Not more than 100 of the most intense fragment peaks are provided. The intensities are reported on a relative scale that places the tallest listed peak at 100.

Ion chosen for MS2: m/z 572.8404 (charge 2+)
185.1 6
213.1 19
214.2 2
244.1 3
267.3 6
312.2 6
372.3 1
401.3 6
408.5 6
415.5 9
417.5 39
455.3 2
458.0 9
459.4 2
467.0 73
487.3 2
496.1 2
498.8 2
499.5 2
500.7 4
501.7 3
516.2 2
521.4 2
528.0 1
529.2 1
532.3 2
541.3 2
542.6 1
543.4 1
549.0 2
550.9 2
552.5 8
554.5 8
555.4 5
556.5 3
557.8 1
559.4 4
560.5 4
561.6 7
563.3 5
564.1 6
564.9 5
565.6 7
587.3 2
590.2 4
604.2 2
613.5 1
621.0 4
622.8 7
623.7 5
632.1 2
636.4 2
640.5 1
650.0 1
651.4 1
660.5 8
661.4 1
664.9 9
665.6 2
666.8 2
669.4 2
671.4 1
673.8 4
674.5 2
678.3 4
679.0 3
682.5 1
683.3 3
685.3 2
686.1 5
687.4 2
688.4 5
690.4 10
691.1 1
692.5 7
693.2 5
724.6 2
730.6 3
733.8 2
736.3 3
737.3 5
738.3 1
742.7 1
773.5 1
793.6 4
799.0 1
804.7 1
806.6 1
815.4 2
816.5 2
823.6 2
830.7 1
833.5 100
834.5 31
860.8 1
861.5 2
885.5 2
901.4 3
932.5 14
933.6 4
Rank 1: LVVPNYSKPK (confidence 99%)
Mods: none
Formula: C54H89N13O14
Monoisotopic mass: 1143.6652 Da
Intensity explained: 55%
Bonds covered: 4 of 9
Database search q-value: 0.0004
Order not shown by the fragments: L1-V2, N5-K8, P9-K10
Peak assignments: 833.5 y7; 467.0 y8++; 417.5 y7++; 834.5 y7 isotope; 213.1 b2; 932.5 y8; 458.0 y8-H2O++; 312.2 b3; 185.1 a2; 933.6 y8 isotope; 244.1 y2; 736.3 y6; 901.4 b8; 815.4 y7-H2O; 669.4 b6-NH3; 604.2 y5-H2O; 816.5 y7-H2O isotope

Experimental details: The sample was sourced from Magallana gigas. The sample: material: gill mitochondria. Cleavage enzyme: trypsin. Spectra were acquired by CID fragmentation. Low-resolution MS/MS; allow 0.5 m/z on fragment masses.